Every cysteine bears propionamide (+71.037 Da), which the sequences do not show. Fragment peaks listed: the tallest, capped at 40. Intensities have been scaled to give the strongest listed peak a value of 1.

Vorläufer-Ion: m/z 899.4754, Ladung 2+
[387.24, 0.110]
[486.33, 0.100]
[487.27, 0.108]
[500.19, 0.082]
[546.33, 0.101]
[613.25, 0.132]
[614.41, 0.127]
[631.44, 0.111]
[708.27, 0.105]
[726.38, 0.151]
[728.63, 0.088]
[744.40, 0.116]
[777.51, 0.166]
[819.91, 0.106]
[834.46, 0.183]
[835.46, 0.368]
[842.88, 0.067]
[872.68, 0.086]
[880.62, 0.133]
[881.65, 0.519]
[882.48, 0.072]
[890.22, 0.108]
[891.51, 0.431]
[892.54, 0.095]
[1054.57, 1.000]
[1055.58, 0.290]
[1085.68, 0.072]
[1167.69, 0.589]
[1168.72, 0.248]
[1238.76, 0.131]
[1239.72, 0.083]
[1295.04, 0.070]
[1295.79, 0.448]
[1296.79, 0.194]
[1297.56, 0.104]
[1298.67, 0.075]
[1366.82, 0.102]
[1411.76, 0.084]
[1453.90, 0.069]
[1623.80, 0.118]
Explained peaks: 387.24 (y3+ +LVR) | 486.33 (y4+ +V) | 614.41 (y5+ +Q) | 777.51 (y6+ +Y) | 891.51 (y7+ +N) | 1054.57 (y8+ +Y) | 1167.69 (y9+ +L) | 1238.76 (y10+ +A) | 1295.79 (y11+ +G) | 1366.82 (y12+ +A) | 1453.90 (y13+ +S) | 842.88 (y16++ +SGS) | 631.44 (b8+) | 744.40 (b9+ +L) | 1411.76 (b14+) | 1623.80 (b16+ +LV) | 613.25 (b8-H2O+) | 726.38 (b9-H2O+) | 892.54 (y7+ isotope) | 1055.58 (y8+ isotope) | 1168.72 (y9+ isotope) | 1239.72 (y10+ isotope) | 1296.79 (y11+ isotope)
Suggested sequence: ISGSSAGALYNYQVLVR
Estimated probability: 0.99
PTMs: none; Molecular formula: C80H128N22O25; Calculated monoisotopic mass: 1796.9421 Da; Precursor mass error: -3.3 ppm; Intensity explained: 68%; Backbone bonds with an ion: 13 of 16; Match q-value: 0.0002; Neutral mass: 1796.936 Da; Order not shown by the fragments: S2-S4, L15-V16

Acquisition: enzyme=trypsin. The fragmentation method was CID, and the measurements were made on LTQ Orbitrap Velos. Expect fragment mass errors of up to 0.5 m/z.